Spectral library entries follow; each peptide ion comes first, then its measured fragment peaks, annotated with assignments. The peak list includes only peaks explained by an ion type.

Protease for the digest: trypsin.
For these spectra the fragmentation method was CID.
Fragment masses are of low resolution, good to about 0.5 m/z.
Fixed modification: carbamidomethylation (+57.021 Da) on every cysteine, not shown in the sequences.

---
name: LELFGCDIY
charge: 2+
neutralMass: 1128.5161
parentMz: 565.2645
peak_list:
  - mz: 182.05
    intensity: 244
    ann: "y1"
  - mz: 243.10
    intensity: 33
    ann: "b2"
  - mz: 356.09
    intensity: 174
    ann: "b3"
  - mz: 410.06
    intensity: 300
    ann: "y3"
  - mz: 410.97
    intensity: 59
    ann: "y3 isotope"
  - mz: 503.12
    intensity: 256
    ann: "b4"
  - mz: 504.03
    intensity: 88
    ann: "b4 isotope"
  - mz: 556.21
    intensity: 228
    ann: "precursor-18(2+)"
  - mz: 627.02
    intensity: 239
    ann: "y5"
  - mz: 628.00
    intensity: 94
    ann: "y5 isotope"
  - mz: 720.21
    intensity: 374
    ann: "b6"
  - mz: 721.15
    intensity: 193
    ann: "b6 isotope"
  - mz: 774.20
    intensity: 170
    ann: "y6"
  - mz: 775.18
    intensity: 65
    ann: "y6 isotope"
  - mz: 948.27
    intensity: 1000
    ann: "b8"
  - mz: 949.27
    intensity: 444
    ann: "b8 isotope"
ID confidence: 0.95